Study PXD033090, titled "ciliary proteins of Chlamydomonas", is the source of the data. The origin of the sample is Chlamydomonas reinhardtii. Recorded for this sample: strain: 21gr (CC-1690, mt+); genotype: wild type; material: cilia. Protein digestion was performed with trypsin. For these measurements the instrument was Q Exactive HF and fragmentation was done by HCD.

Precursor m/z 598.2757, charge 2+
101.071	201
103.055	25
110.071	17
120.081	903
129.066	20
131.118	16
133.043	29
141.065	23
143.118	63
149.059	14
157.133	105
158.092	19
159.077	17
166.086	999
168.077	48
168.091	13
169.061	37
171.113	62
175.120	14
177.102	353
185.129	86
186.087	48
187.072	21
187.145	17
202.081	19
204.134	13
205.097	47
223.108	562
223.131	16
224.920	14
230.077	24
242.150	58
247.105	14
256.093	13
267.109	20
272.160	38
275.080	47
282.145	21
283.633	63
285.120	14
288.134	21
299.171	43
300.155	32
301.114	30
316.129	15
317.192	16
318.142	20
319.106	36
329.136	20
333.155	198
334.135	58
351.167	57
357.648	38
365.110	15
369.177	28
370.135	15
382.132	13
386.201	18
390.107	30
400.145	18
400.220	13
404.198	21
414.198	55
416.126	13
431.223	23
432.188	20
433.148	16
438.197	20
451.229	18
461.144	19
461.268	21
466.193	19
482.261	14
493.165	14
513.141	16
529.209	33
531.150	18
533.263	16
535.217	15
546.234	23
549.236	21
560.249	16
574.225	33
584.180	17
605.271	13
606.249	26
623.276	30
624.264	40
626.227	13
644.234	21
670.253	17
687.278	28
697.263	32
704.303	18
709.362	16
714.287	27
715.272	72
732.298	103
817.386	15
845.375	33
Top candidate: LADNC[Carbamidomethyl]TGLQGF
Confidence: near certain
Molecular formula: C50H78N14O18S; Calculated mass: 1194.5339 Da; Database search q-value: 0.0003; Precursor neutral mass: 1194.537 Da; Cleavage: one end was not made by the enzyme; Order not fixed by the main ion series: L1-A2, T6-G7
Labelled peaks: [(101.07, "Imm-Q"), (120.08, "Imm-F"), (133.04, "Imm-C(cam)"), (141.07, "int(TG-18)"), (143.12, "int(GL-28)"), (157.13, "a2"), (158.09, "int(QG-28)"), (159.08, "int(TG)"), (166.09, "y1"), (171.11, "int(GL)"), (185.13, "b2"), (186.09, "int(QG)"), (187.07, "int(AD)"), (202.08, "int(DN-28)"), (205.10, "y2-18"), (223.11, "y2"), (230.08, "int(DN)"), (242.15, "int(LQ)"), (272.16, "a3"), (275.08, "int(NC[Carbamidomethyl])"), (282.15, "b3-18"), (299.17, "int(GLQ)"), (300.16, "b3"), (301.11, "int(ADN)"), (319.11, "int(C[Carbamidomethyl]TG)"), (333.16, "y3-18"), (351.17, "y3"), (386.20, "a4"), (390.11, "int(DNC[Carbamidomethyl])"), (400.22, "int(TGLQ)"), (414.20, "b4"), (432.19, "int(C[Carbamidomethyl]TGL)"), (433.15, "int(NC[Carbamidomethyl]TG)"), (461.14, "int(ADNC[Carbamidomethyl])"), (546.23, "a5"), (574.23, "b5"), (704.30, "a7"), (714.29, "b7-18"), (715.27, "b7-17"), (732.30, "b7"), (817.39, "a8"), (845.38, "b8")]